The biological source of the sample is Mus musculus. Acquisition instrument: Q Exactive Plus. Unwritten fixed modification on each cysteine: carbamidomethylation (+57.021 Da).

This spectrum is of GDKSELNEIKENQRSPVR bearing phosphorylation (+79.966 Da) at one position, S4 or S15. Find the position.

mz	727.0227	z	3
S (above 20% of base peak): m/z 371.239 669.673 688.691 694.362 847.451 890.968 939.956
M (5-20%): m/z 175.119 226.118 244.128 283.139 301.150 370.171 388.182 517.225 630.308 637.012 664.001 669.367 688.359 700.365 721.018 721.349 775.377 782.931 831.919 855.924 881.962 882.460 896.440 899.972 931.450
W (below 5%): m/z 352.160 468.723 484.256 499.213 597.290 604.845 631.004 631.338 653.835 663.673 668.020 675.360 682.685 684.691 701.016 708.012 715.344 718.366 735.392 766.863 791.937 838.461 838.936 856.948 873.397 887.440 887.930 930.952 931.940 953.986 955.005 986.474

The modification is on S15: GDKSELNEIKENQRS[Phospho]PVR. Checked against y12²⁺ at 775.377, y13²⁺ at 831.919 and y14²⁺ at 896.440: S15 fits, no fit for S4.

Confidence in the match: 99%
Peaks accounted for:
y1 175.119
int. DK 244.128
b3-H2O 283.139
b3 301.150
b4-H2O 370.171
y3 371.239
b4 388.182
y7²⁺ 468.723
y8-H3PO4²⁺ 484.256
b5-H2O 499.213
b5 517.225
y9²⁺ 597.290
y10-H3PO4²⁺ 604.845
b6 630.308
y10²⁺ 653.835
y11-H3PO4²⁺ 669.367
y16³⁺ 669.673
y17³⁺ 708.012
prec-H2O³⁺ 721.018
prec-NH3³⁺ 721.349
y12-NH3²⁺ 766.863
y12²⁺ 775.377
y13-H3PO4²⁺ 782.931
y13²⁺ 831.919
y7-H3PO4 838.461
y14-H3PO4²⁺ 847.451
b15-H3PO4²⁺ 855.924
b8 873.397
y14-H2O²⁺ 887.440
y14-NH3²⁺ 887.930
y15-H3PO4²⁺ 890.968
y14²⁺ 896.440
y15-H2O²⁺ 930.952
y15-NH3²⁺ 931.450
y15-NH3²⁺ 13C 931.940
y15²⁺ 939.956
b17-H3PO4²⁺ 953.986
b9 986.474